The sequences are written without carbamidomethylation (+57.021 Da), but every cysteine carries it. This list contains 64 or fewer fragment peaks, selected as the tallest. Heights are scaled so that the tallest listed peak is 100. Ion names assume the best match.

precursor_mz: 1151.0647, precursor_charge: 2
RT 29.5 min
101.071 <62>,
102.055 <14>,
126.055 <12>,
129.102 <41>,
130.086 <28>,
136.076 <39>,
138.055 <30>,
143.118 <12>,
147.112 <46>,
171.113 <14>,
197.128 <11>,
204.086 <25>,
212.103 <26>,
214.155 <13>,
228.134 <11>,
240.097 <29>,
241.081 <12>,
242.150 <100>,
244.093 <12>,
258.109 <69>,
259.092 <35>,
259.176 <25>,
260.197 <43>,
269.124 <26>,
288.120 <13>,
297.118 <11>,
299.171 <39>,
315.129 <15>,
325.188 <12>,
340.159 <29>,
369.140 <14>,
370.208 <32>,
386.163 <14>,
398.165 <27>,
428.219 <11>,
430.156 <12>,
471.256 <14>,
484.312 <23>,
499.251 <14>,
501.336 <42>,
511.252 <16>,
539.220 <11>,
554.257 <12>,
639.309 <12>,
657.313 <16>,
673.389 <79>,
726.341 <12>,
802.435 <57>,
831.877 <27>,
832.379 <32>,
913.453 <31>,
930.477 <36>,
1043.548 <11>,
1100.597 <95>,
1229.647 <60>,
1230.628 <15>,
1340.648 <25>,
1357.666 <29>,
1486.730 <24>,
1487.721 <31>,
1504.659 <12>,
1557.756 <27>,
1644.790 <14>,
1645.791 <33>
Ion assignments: 242.15 b_3, 1100.60 y_10, 673.39 y_6, 258.11 int(QE), 101.07 a_2, 1229.65 y_11, 802.44 y_7, 147.11 y_1, 260.20 y_2, 501.34 y_4, 129.10 y_1-H2O, 299.17 int(GIQ), 930.48 y_8, 370.21 b_4, 1487.72 y_13 13C, 913.45 y_8-NH3, 240.10 int(QE-H2O), 130.09 y_1-NH3, 1557.76 y_14, 1340.65 y_12-NH3, 1486.73 y_13, 484.31 y_4-NH3, 657.31 b_7, 315.13 int(QEG), 471.26 a_5, 171.11 int(GI), 499.25 b_5, 1644.79 y_15, 102.06 imm. E, 288.12 int(EGT), 214.16 a_3, 639.31 b_7-H2O, 430.16 int(QEGD), 244.09 int(DQ), 726.34 b_8-H2O, 143.12 int(GI-CO), 297.12 int(QEG-H2O)
Rank 1: AGIQEGTSAEQEGLQEGDQILK
Match confidence: 99%
Modifications: none; Formula: C95H157N27O39; Precursor mass error: +0.7 ppm; Matched intensity: 69%; Backbone bonds with an ion: 14 of 21; From protein: Tight junction protein 2 (TJP2, Q9UDY2); Protein positions: 536-557; Residues whose order the peaks leave open: A1-I3, G6-T7, E10-Q11, G13-L14, G17-D18, Q19-I20

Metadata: Origin (species): Homo sapiens. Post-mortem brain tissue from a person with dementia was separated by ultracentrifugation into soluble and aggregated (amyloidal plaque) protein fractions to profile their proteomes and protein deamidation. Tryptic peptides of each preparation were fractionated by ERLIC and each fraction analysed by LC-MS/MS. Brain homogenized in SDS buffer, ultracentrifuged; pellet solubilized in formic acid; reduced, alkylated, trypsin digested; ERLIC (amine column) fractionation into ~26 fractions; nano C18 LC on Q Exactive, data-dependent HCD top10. Recorded for this sample: run type: fraction series; material: post-mortem brain tissue; clinical group: dementia; fraction: ERLIC fraction 13. Fragmentation = HCD.